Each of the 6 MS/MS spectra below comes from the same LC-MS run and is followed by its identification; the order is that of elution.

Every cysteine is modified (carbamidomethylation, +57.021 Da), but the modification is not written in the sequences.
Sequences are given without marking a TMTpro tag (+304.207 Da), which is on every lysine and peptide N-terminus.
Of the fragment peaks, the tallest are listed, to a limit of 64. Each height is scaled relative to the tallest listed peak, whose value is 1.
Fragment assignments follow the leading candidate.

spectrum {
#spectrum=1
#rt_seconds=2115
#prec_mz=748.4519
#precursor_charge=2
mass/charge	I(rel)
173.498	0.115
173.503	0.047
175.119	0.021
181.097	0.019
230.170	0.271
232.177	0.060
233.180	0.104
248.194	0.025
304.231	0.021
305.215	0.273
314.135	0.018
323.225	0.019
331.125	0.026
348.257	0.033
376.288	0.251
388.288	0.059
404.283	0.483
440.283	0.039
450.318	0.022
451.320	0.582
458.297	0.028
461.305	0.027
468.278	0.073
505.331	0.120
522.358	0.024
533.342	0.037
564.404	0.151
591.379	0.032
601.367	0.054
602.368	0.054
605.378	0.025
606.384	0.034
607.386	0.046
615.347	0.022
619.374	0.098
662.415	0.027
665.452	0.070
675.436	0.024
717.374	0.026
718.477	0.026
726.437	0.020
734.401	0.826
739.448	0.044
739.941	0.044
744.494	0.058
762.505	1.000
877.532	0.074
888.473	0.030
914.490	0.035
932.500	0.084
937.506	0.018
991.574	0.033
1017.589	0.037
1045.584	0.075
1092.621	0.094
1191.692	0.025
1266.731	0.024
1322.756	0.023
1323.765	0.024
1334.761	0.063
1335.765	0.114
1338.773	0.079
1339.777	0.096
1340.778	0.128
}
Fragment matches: intact tag at 305.215; int(DPT) at 314.135; int(TND) at 331.125; a1 at 376.288; b1 at 404.283; y1 at 451.320; b2 at 505.331; y2 at 564.404; a3 at 591.379; b3-H2O at 601.367; b3 at 619.374; y3 at 665.452; b4-NH3 at 717.374; b4 at 734.401; parent-H2O++ at 739.448; parent-NH3++ at 739.941; y4-H2O at 744.494; y4 at 762.505; y5 at 877.532; b6-H2O at 914.490; b6 at 932.500; y6 at 991.574; a7 at 1017.589; b7 at 1045.584; y7 at 1092.621
Ranked matches:
1. VTNDPTIK, probability 99%
Formula: C54[13C]14H116N12[15N]4O20 | Monoisotopic mass: 1494.8903 Da | Precursor error: -0.7 ppm

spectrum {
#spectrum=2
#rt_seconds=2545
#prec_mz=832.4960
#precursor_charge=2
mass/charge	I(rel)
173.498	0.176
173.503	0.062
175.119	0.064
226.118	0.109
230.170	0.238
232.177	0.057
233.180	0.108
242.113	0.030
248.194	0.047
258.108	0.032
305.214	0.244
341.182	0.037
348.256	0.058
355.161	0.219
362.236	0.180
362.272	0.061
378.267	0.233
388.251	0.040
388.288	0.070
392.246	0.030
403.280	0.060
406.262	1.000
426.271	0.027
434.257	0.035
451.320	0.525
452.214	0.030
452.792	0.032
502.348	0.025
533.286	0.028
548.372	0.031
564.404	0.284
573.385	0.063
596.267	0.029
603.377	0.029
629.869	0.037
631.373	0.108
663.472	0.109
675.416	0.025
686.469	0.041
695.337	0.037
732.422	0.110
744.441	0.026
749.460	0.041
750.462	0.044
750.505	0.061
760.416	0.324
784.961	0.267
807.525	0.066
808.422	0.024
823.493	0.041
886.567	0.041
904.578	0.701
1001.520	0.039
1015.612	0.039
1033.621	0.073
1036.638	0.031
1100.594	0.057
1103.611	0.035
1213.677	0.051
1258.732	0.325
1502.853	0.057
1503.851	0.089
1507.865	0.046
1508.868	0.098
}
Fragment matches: int(PQ) at 226.118; int(PGS) at 242.113; int(QE) at 258.108; intact tag at 305.214; int(PGSV) at 341.182; int(PQE) at 355.161; a1 at 378.267; b1 at 406.262; y1 at 451.320; int(PQEP) at 452.214; y6++ at 452.792; y2 at 564.404; int(PQEPGS) at 596.267; a3 at 603.377; y9++ at 629.869; b3 at 631.373; y3 at 663.472; a4 at 732.422; y4 at 750.505; b4 at 760.416; y5 at 807.525; parent-H2O++ at 823.493; y6-H2O at 886.567; y6 at 904.578; b7 at 1001.520; y7-H2O at 1015.612; y7 at 1033.621; b8 at 1100.594; b9 at 1213.677; y9 at 1258.732
Ranked matches:
1. TPQEPGSVLK, probability 99%
Formula: C62[13C]14H128N14[15N]4O22 | Monoisotopic mass: 1662.9802 Da | Precursor error: -1.6 ppm

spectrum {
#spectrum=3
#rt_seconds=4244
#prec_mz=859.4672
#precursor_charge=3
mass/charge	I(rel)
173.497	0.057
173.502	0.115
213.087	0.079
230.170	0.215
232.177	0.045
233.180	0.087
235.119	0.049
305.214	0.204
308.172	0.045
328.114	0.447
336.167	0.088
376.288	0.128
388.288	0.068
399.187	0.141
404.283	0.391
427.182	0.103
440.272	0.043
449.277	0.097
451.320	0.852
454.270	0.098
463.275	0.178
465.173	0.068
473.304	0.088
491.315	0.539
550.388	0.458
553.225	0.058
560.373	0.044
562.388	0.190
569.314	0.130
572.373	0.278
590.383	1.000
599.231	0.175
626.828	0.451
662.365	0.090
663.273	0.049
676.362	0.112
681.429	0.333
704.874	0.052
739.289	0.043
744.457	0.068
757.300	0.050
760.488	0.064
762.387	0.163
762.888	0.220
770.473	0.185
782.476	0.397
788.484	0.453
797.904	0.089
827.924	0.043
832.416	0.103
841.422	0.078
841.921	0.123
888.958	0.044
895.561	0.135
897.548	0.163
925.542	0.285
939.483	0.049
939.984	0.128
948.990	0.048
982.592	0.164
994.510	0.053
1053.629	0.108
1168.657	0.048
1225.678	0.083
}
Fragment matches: int(PD) at 213.087; int(HP) at 235.119; intact tag at 305.214; int(PDD) at 328.114; int(PTH) at 336.167; a1 at 376.288; b1 at 404.283; int(PDDV) at 427.182; y1 at 451.320; b6-H2O++ at 454.270; b6++ at 463.275; int(HPDD) at 465.173; b2-H2O at 473.304; b2 at 491.315; y2 at 550.388; a3 at 562.388; b8++ at 569.314; b3-H2O at 572.373; b3 at 590.383; int(PDDVGD) at 599.231; b9++ at 626.828; int(PTHPDD) at 663.273; b10++ at 676.362; y3 at 681.429; b11++ at 704.874; a5 at 760.488; b12++ at 762.387; b12++ 13C at 762.888; b5-H2O at 770.473; y4 at 782.476; b5 at 788.484; b13++ at 797.904; b14-H2O++ at 832.416; b14++ at 841.422; b14++ 13C at 841.921; b15-H2O++ at 888.958; y5 at 895.561; a6 at 897.548; b6 at 925.542; b16-H2O++ at 939.483; y6 at 982.592; y7 at 1053.629; y8 at 1168.657; y9 at 1225.678
Ranked matches:
1. VSVPTHPDDVGDASLTMVK, probability 99%
Formula: C100[13C]14H188N24[15N]4O36S | Monoisotopic mass: 2575.3813 Da | Precursor error: -0.6 ppm

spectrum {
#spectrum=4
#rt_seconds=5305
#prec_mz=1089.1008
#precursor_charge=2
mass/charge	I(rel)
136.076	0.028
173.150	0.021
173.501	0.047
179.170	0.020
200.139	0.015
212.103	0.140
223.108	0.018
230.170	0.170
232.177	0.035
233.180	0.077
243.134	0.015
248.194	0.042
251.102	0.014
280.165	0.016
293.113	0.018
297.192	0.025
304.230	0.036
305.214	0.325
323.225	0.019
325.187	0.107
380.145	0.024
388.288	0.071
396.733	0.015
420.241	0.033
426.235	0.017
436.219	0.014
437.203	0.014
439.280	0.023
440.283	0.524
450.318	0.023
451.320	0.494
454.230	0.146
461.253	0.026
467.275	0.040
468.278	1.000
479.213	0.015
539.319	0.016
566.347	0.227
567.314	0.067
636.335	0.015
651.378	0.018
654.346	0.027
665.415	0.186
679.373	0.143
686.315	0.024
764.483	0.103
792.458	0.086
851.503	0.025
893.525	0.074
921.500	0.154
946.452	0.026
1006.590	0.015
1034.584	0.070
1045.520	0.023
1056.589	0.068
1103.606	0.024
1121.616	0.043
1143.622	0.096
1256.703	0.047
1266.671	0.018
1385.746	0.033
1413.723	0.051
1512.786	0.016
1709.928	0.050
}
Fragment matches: imm. Y at 136.076; int(PN) at 212.103; int(SY-CO) at 223.108; int(IE) at 243.134; int(SY) at 251.102; int(YE) at 293.113; intact tag at 305.214; int(PNI) at 325.187; int(SYE) at 380.145; a1 at 440.283; y1 at 451.320; int(PNIE) at 454.230; b1 at 468.278; int(SYEV) at 479.213; y2 at 566.347; int(PNIEL) at 567.314; a3 at 651.378; int(PNIELS) at 654.346; y3 at 665.415; b3 at 679.373; y4 at 764.483; b4 at 792.458; y5 at 893.525; b5 at 921.500; a6 at 1006.590; b6 at 1034.584; y6 at 1056.589; b7-H2O at 1103.606; b7 at 1121.616; y7 at 1143.622; y8 at 1256.703; b8-H2O at 1266.671; y9 at 1385.746; b9 at 1413.723; b10 at 1512.786; y12 at 1709.928
Ranked matches:
1. YPNIELSYEVVDK, probability 99%
Formula: C88[13C]14H159N17[15N]4O30 | Monoisotopic mass: 2176.1913 Da | Precursor error: -1.9 ppm

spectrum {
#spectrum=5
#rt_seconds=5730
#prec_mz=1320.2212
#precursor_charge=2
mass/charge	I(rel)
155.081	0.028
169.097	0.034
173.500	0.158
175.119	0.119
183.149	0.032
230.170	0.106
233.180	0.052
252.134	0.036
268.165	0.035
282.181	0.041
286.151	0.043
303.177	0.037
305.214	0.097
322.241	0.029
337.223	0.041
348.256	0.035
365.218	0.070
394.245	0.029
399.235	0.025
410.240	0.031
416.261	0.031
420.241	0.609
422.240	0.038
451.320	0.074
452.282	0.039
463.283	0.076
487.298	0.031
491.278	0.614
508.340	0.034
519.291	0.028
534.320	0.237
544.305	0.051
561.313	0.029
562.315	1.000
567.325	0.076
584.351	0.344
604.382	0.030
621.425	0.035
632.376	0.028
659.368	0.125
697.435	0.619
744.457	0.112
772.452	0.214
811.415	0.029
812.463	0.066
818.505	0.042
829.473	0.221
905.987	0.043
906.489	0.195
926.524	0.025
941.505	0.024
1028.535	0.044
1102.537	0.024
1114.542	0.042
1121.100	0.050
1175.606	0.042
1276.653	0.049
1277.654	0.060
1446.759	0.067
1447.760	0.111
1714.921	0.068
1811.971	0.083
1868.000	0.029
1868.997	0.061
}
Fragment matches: int(GP) at 155.081; int(AP) at 169.097; y1 at 175.119; int(GPP) at 252.134; int(PLG) at 268.165; int(APL) at 282.181; y2-NH3 at 286.151; y2 at 303.177; intact tag at 305.214; int(PLGP) at 365.218; y3-NH3 at 399.235; int(PALQ) at 410.240; y3 at 416.261; b1 at 420.241; int(PPGIG) at 422.240; a2 at 463.283; y4 at 487.298; b2 at 491.278; int(PLGPPG) at 519.291; a3 at 534.320; b3-H2O at 544.305; b3 at 562.315; y5-NH3 at 567.325; y5 at 584.351; b4 at 659.368; y6 at 697.435; a5 at 744.457; b5 at 772.452; y7 at 812.463; b6 at 829.473; y17++ at 905.987; b7 at 926.524; y8 at 941.505; y9 at 1028.535; y10 at 1175.606; y11 at 1276.653; y11 13C at 1277.654; y13 at 1446.759; y13 13C at 1447.760; y18 at 1868.000; y18 13C at 1868.997
Ranked matches:
1. DAAPLGPPGIGLTFSEDIPALQR, probability 99%
Formula: C113[13C]7H192N28[15N]2O36 | Monoisotopic mass: 2638.4291 Da | Precursor error: -0.5 ppm

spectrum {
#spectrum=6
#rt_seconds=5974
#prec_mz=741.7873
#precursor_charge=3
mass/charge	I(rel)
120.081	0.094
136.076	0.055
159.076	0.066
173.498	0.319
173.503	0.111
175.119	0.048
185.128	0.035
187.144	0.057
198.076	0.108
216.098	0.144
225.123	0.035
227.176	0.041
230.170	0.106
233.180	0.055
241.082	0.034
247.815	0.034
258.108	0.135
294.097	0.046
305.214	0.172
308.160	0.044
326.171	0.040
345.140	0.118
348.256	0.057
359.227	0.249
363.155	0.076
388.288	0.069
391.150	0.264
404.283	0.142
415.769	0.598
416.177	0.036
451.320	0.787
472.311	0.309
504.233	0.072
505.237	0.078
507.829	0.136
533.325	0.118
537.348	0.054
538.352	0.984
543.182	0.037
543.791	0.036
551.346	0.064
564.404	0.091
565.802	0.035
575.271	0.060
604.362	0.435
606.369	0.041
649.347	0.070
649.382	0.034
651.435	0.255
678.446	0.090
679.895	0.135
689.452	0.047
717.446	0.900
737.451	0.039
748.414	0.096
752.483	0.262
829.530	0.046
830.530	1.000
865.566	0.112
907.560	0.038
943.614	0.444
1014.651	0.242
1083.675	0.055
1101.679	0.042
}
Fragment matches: int(AS) at 159.076; int(AI) at 185.128; int(SQ) at 216.098; int(IL) at 227.176; int(QE) at 258.108; intact tag at 305.214; int(SQE) at 345.140; b1 at 404.283; int(ASQE) at 416.177; y1 at 451.320; b2 at 533.325; y2 at 538.352; b3 at 604.362; y3 at 651.435; a4 at 689.452; b4 at 717.446; y4 at 752.483; b5 at 830.530; y5 at 865.566; b6 at 943.614; b7 at 1014.651; b8-H2O at 1083.675; b8 at 1101.679
Ranked matches:
1. VEAILLASQELTLSK, probability 99%
Formula: C88[13C]14H177N19[15N]4O30 | Monoisotopic mass: 2222.3383 Da | Precursor error: +0.8 ppm

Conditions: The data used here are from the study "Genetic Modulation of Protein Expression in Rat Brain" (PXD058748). Species sampled: Rattus norvegicus. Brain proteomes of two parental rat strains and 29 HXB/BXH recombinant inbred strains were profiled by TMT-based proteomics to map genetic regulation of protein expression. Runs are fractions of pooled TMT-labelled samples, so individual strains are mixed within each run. Experimental condition: material: whole brain. Protease: trypsin. Measured on Orbitrap Fusion (HCD).